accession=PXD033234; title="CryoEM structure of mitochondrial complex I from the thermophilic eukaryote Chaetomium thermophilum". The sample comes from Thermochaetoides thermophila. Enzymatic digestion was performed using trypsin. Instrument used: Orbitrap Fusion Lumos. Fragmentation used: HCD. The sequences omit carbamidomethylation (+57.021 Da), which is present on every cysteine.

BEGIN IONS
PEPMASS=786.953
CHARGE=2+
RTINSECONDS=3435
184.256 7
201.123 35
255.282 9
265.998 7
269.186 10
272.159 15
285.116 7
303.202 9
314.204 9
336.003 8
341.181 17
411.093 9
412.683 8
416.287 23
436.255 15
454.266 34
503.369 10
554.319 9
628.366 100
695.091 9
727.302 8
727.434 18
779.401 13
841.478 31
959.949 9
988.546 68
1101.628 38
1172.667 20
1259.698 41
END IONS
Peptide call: SLLSALFNVPDLGVK, 0.99
PTMs: none | Share of listed intensity explained: 74% | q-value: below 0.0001 | Species: Chaetomium thermophilum | Precursor neutral mass: 1571.891 Da | Order not shown by the fragments: S1-L2, P10-D11, G13-K15
What each peak is:
628.366 → y6
988.546 → y9
1259.698 → y12
1101.628 → y10
201.123 → b2
454.266 → b5-H2O
841.478 → y8
416.287 → y4
1172.667 → y11
727.434 → y7
272.159 → int(LSA)
314.204 → b3
303.202 → y3